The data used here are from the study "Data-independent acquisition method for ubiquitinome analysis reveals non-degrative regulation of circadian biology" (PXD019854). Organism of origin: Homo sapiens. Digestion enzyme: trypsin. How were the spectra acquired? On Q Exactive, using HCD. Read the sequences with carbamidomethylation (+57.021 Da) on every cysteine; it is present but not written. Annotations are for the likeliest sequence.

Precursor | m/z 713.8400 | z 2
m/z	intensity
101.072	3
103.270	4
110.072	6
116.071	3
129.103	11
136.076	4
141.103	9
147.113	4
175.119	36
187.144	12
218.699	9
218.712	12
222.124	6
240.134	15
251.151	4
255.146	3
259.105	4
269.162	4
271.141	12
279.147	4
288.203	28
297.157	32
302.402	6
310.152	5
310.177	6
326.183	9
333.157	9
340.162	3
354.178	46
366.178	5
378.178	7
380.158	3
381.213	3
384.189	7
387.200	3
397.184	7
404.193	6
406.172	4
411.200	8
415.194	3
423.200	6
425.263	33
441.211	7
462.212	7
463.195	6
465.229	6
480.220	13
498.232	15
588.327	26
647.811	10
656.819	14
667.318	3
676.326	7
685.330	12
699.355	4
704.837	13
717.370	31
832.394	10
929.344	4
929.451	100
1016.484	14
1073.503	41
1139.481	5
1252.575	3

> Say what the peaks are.
175.119  y1 +R
288.203  y2 +L
425.263  y3 +H
588.327  y4 +Y
717.370  y5 +E
832.394  y6 +D
929.451  y7 +P
465.229  y7^2
1016.484  y8 +S
1073.503  y9 +G
354.178  b2 +[Gln->pyro-Glu]-QK[GG]
411.200  b3 +G
498.232  b4 +S
1139.481  b9
699.355  y5-H2O
480.220  b4-H2O
326.183  a2
704.837  p-H2O^2
251.151  int HL
387.200  int K[GG]GS
101.072  imm. Q
110.072  imm. H
136.076  imm. Y

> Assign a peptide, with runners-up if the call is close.
[Gln->pyro-Glu]-QK[GG]GSPDEYHLR, 0.99

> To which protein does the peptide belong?
E3 ubiquitin-protein ligase RNF168 (RNF168, Q8IYW5), residues 467 to 477.